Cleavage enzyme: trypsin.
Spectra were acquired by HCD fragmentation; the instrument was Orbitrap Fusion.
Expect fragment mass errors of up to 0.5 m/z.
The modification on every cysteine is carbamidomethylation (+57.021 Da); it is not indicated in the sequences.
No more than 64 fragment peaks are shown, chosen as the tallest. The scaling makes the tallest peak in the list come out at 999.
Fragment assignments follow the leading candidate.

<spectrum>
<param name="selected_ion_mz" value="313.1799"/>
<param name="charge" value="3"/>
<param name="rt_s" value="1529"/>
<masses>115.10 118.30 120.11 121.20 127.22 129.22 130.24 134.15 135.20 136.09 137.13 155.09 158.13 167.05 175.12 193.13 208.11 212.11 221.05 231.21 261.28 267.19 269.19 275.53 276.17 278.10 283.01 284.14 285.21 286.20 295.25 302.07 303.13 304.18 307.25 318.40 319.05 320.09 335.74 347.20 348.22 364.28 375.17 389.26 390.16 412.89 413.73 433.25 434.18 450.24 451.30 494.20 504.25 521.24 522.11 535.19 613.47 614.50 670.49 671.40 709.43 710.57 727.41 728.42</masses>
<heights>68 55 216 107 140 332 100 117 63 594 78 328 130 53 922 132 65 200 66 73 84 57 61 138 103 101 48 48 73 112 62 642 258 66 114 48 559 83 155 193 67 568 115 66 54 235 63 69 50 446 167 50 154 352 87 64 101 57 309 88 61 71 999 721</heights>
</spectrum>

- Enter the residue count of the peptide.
  8 residues long.

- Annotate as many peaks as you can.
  {"175.12": "y1", "450.24": "y3", "613.47": "y4", "670.49": "y5", "335.74": "y5²⁺", "727.41": "y6", "364.28": "y6²⁺", "412.89": "y7²⁺", "275.53": "y7³⁺", "158.13": "y1-NH3", "285.21": "y2-H2O", "286.20": "y2-NH3", "433.25": "y3-NH3", "193.13": "b2-H2O", "120.11": "imm F", "136.09": "imm Y", "451.30": "y3 13C", "671.40": "y5 13C"}

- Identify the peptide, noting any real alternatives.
  IPGGYFKR
P(correct): 0.99